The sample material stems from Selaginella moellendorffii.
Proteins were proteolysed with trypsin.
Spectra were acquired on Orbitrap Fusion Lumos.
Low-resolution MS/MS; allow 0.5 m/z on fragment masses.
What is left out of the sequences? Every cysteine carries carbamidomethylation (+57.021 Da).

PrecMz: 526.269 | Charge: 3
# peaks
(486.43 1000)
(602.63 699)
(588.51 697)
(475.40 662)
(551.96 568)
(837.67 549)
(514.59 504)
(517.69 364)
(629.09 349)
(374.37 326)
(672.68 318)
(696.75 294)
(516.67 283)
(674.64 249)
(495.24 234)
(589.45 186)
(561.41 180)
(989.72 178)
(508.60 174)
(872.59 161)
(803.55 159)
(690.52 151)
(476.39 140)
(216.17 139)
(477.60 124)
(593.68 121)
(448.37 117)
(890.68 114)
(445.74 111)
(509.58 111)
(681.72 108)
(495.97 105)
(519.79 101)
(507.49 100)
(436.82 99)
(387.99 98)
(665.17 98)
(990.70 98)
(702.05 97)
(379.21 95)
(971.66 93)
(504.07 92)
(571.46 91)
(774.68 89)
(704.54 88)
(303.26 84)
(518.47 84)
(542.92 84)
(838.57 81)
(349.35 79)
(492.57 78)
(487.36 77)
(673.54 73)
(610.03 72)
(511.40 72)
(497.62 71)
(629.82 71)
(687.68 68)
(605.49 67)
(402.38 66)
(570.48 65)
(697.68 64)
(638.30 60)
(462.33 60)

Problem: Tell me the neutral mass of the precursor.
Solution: 1575.785 Da [(m/z − 1.00728) × 3].

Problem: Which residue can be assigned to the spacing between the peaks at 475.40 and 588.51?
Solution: The observed gap, 113.11, agrees with the residue mass of leucine or isoleucine (L/I), 113.08.

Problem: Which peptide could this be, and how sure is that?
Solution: SQSNSADISVLTAQR, secure

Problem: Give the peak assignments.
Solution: {"216.17": "b(2)", "303.26": "y(2) or b(3)", "374.37": "y(3)", "387.99": "y(7)++", "402.38": "b(8)++", "445.74": "b(9)++", "475.40": "y(4)", "476.39": "y(4) iso1", "486.43": "b(10)-H2O++ or b(5)-H2O", "495.24": "b(10)++", "542.92": "b(11)-H2O++", "551.96": "b(11)++", "570.48": "y(5)-H2O", "571.46": "y(5)-NH3", "588.51": "y(5)", "589.45": "y(5) iso1", "593.68": "b(12)-H2O++", "602.63": "b(12)++", "629.09": "b(13)-H2O++ or y(12)-H2O++", "681.72": "y(13)++", "687.68": "y(6)", "690.52": "b(7)", "702.05": "b(14)++", "774.68": "y(7)", "803.55": "b(8)", "890.68": "b(9)", "989.72": "b(10)", "990.70": "b(10) iso1"}

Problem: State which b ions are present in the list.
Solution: b2, b7, b8, b9, b10, b11, b12 and b14.

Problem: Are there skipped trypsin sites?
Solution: No.

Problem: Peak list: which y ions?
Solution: y3, y4, y5, y6, y7 and y13.